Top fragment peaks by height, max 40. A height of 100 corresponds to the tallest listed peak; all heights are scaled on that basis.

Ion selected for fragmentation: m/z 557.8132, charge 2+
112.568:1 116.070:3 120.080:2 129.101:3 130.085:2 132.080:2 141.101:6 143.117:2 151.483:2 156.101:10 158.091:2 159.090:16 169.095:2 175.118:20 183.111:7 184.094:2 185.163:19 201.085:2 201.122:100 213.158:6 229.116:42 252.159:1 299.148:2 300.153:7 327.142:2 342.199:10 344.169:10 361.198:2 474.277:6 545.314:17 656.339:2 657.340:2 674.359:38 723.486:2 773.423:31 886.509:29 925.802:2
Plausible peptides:
#1 DILVEALWR [secure, 99%]
Modified residues: none
Formula: C52H83N13O14
Monoisotopic mass: 1113.6182 Da
Error: -5.7 ppm
Explained intensity: 86%
Bonds covered: 7 of 8
Source protein: Glycosyl transferase (SCO1423, Q9RKY2)
Position in protein: 236-244
Neutral mass: 1113.612 Da
Annotation: a2 201.122 | b2 229.116 | y5 674.359 | y6 773.423 | y7 886.509 | y1 175.118 | LV-28 internal 185.163 | y4 545.314 | imm(W) 159.090 | y2-17 344.169 | b3 342.199 | VEA internal 300.153 | LV internal 213.158 | y3 474.277 | y1-17 158.091 | y2 361.198 | y5-18 656.339 | EA internal 201.085

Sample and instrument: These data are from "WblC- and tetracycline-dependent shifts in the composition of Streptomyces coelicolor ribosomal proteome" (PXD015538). This sample is of Streptomyces coelicolor A3(2) origin. The study tests whether the antibiotic-responsive transcription factor WblC (WhiB7) changes the protein composition of ribosomes during tetracycline stress in Streptomyces coelicolor. 70S ribosome fractions from untreated wild type, tetracycline-treated wild type and tetracycline-treated ΔwblC cells were compared by label-free quantitative proteomics. The sample: strain: A3(2); material: 70S ribosome fraction; genotype: wild type; treatment: untreated. The digesting enzyme was trypsin. The mass spectrometer used was Q Exactive, with HCD as the fragmentation method.